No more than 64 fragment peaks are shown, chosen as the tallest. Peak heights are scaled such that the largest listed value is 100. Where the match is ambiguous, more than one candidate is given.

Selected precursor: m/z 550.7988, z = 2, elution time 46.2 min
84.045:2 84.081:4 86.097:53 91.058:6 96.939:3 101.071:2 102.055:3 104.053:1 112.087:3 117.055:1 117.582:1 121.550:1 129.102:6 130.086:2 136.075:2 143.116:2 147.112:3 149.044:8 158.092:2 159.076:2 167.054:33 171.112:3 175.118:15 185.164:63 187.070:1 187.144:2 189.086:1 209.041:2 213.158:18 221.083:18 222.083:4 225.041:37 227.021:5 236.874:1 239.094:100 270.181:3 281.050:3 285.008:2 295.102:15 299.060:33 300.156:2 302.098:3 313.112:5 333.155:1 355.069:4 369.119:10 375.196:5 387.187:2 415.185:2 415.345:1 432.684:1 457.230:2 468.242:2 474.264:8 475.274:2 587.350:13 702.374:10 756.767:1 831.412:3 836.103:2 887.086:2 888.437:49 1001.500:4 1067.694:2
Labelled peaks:
84.045  immonium E-H2O
86.097  immonium L/I
102.055  immonium E
112.087  immonium R-NH3
143.116  LG-CO internal
158.092  y1-NH3
159.076  GE-CO internal
171.112  LG internal
175.118  y1
185.164  a2
187.070  GE internal
213.158  b2
270.181  b3
300.156  LGE internal
302.098  GED internal
375.196  y3
474.264  y4
587.350  y5
702.374  y6
831.412  y7
888.437  y8
Likeliest peptide: VLGEDIVAER
How sure: 0.99
Not ruled out: none
Monoisotopic mass: 1099.5873 Da | Mass error: -3.9 ppm | Bonds covered: 7 of 9 | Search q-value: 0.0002

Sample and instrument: Taxonomy: Nitrospira moscoviensis. Conditions of this sample: run type: fraction series; strain: M-1; genome: NZ_CP011801.1; material: cells; medium: NOB mineral salts medium with nitrite; setting: membrane bioreactor, steady state; extract: soluble protein fraction, high pH reversed-phase fractionated; fraction: high pH fraction 2. Enzyme used for proteolysis: trypsin. The instrument was Q Exactive.